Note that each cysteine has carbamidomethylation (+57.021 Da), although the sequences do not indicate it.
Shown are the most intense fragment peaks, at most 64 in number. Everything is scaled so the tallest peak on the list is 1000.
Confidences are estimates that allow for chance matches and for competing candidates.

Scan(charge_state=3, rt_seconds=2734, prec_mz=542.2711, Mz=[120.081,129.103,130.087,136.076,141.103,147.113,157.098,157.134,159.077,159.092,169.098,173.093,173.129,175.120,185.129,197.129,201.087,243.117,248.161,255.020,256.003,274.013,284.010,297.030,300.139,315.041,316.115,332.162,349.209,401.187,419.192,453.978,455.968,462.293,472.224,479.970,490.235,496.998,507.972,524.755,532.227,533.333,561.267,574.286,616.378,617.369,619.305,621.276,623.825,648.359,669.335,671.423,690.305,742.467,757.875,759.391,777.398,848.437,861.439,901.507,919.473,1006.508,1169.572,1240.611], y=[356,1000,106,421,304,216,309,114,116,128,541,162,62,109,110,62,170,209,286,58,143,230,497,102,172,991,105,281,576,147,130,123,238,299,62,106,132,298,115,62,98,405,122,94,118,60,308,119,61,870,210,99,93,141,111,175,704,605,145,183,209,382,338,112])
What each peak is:
* 147.113 = y1
* 248.161 = y2
* 349.209 = y3
* 462.293 = y4
* 533.333 = y5
* 648.359 = y6
* 777.398 = y7
* 848.437 = y8
* 919.473 = y9
* 1006.508 = y10
* 1169.572 = y11
* 1240.611 = y12
* 669.335 = y13(2+)
* 157.098 = b2
* 130.087 = y1-NH3
* 759.391 = y7-H2O
* 129.103 = a2
* 141.103 = internal-PA-CO
* 157.134 = internal-AL-CO
* 159.077 = internal-SA
* 169.098 = internal-PA
* 173.093 = internal-AE-CO
* 185.129 = internal-AL
* 201.087 = internal-AE
* 300.139 = internal-MPA
* 316.115 = internal-AED
* 332.162 = internal-PAY
* 419.192 = internal-PAYS
* 490.235 = internal-PAYSA
* 561.267 = internal-PAYSAA
* 136.076 = Y immonium
Proposed peptide: GVMPAYSAAEDALTTK, probability 99%
Chemical formula: C70H113N17O25S | Intensity explained: 63% | Protein: Ketimine reductase mu-crystallin (CRYM, Q14894) | Protein's organism: Homo sapiens | Precursor neutral mass: 1623.791 Da | Order not fixed by the main ion series: G1-V2

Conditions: Sample species: Homo sapiens. Ion dissociation was performed by HCD.